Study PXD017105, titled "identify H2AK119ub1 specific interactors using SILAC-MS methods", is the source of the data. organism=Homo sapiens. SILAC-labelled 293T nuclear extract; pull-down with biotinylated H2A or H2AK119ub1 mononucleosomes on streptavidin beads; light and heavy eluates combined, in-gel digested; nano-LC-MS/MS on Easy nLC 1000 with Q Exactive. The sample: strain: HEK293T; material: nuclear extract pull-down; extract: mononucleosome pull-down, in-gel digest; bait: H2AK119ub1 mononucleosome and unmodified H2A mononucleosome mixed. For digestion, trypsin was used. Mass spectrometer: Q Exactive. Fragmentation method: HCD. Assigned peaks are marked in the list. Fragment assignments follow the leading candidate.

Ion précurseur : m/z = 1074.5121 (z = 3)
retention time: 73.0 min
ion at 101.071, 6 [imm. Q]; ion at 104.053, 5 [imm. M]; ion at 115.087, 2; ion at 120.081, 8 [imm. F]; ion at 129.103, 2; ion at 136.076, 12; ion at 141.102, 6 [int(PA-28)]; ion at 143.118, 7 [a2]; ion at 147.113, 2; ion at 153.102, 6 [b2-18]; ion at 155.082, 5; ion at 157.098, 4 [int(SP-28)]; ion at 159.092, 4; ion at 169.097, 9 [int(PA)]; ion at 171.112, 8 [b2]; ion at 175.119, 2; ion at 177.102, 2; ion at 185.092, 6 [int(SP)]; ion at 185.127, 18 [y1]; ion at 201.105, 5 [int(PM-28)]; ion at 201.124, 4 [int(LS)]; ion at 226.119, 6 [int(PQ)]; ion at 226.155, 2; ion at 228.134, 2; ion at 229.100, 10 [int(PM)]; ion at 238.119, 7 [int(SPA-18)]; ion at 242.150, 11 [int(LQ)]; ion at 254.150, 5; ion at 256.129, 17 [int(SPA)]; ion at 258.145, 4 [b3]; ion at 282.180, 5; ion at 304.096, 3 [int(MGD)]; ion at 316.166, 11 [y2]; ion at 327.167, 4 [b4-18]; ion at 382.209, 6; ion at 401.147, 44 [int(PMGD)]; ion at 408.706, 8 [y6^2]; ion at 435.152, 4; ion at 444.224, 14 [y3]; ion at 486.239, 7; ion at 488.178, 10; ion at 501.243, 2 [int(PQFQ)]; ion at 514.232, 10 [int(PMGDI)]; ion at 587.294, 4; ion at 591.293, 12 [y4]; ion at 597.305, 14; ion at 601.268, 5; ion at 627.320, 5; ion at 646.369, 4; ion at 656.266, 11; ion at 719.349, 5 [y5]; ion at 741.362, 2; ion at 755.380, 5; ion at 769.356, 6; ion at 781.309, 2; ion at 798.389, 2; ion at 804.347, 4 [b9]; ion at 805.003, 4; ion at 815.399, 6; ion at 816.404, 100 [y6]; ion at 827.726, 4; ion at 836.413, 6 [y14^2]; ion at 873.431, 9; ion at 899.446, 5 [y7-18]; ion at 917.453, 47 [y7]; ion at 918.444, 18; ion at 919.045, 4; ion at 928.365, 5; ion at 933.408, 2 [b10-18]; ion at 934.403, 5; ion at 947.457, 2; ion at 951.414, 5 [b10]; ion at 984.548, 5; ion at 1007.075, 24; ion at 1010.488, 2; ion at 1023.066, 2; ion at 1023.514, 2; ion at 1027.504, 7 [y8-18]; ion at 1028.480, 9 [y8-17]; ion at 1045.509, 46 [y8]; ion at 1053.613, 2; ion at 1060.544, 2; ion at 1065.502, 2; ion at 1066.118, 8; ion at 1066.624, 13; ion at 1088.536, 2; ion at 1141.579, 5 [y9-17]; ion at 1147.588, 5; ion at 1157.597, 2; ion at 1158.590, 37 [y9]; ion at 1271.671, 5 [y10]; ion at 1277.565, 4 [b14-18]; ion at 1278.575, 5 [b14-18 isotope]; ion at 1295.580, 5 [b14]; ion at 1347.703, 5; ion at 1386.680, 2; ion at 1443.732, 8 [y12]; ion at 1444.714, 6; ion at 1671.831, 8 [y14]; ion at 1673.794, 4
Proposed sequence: VASSSSGNNFLSGSPASPMGDILQTPQFQMR(+10)
Conf.: 99%
Modifications: a heavy SILAC label on R31
Molecular formula: C130[13C]6H215N35[15N]4O47S2
Calculated mass: 3220.5157 Da
Mass error: -0.4 ppm
Observed mass: 3220.514 Da